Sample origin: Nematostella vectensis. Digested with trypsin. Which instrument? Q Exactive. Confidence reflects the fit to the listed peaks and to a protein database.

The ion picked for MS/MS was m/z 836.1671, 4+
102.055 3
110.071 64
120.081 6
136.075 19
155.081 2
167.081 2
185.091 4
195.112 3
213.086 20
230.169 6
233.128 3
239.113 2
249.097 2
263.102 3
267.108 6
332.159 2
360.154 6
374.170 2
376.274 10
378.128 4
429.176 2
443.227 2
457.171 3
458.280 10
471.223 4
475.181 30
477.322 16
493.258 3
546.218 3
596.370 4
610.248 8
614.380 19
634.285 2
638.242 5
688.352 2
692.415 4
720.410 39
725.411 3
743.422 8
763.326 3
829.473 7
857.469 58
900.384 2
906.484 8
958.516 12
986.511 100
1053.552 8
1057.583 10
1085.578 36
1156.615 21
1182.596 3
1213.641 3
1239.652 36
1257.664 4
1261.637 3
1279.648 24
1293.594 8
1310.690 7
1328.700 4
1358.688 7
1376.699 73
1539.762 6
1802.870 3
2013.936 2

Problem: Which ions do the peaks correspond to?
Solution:
y1	376.274
y2	477.322
y3	614.380
y4	743.422
y5	906.484
y6	1053.552
y7	1182.596
y8	1279.648
y9	1376.699
y10	1539.762
y14	2013.936
b2	458.280
b4	720.410
b5	857.469
b6	986.511
b7	1085.578
b8	1156.615
b9	1257.664
b10	1328.700
b14	1802.870
y3-H2O	596.370
y4-H2O	725.411
y8-H2O	1261.637
y9-H2O	1358.688
b9-H2O	1239.652
b10-H2O	1310.690
a4	692.415
a5	829.473
a6	958.516
a7	1057.583
int PD-CO	185.091
int PP	195.112
int PD	213.086
int HT	239.113
int HE-H2O	249.097
int DF	263.102
int HE	267.108
int PDF	360.154
int PEF	374.170
int DFD	378.128
int PPEF	471.223
int PDFD	475.181
int PPEFY	634.285
int PDFDY	638.242
int PPEFYE	763.326
imm(E)	102.055
imm(H)	110.071
imm(F)	120.081
imm(Y)	136.075
intact tag	230.169

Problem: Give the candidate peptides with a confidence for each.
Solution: [+229.1629]-LDYVHEVATAPDFDYPPEFYEHTK[+229.1629] (confident)

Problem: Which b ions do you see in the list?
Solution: b2, b4, b5, b6, b7, b8, b9, b10 and b14.